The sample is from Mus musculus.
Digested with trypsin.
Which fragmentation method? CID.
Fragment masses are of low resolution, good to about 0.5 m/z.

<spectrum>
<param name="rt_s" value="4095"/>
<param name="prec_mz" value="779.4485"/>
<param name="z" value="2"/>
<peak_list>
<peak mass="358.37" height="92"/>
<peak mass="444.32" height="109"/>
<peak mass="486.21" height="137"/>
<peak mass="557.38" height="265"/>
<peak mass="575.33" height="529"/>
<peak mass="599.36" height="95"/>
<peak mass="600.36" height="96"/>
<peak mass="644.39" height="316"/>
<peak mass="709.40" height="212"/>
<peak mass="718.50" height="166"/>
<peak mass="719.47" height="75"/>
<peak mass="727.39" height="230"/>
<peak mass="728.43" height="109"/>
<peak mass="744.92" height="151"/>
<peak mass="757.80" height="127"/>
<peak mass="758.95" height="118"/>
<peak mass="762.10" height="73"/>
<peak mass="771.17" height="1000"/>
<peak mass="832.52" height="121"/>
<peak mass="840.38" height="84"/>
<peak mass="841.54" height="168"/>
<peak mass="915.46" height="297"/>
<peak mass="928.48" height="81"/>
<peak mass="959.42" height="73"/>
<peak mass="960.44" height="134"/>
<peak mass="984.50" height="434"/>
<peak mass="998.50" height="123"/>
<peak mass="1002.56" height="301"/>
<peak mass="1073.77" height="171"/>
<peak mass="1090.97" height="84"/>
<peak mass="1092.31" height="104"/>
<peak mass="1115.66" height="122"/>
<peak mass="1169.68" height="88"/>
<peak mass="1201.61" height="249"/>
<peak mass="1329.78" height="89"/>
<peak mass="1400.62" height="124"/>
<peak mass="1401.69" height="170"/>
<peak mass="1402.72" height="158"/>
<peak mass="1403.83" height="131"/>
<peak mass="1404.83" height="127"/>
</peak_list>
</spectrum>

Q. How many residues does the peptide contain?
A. The peptide is 11 residues long.

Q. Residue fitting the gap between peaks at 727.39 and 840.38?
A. They sit 112.99 apart, and that matches leucine or isoleucine (L/I) (residue mass 113.08).

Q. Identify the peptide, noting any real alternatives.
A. [TMT6plex]-QQLQLSLQNTR (prob. 99%)

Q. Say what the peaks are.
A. 358.37 b1 | 486.21 b2 | 599.36 b3 | 709.40 b4-18 | 718.50 y6 | 719.47 y6 M+1 | 727.39 b4 | 728.43 b4 M+1 | 840.38 b5 | 959.42 y8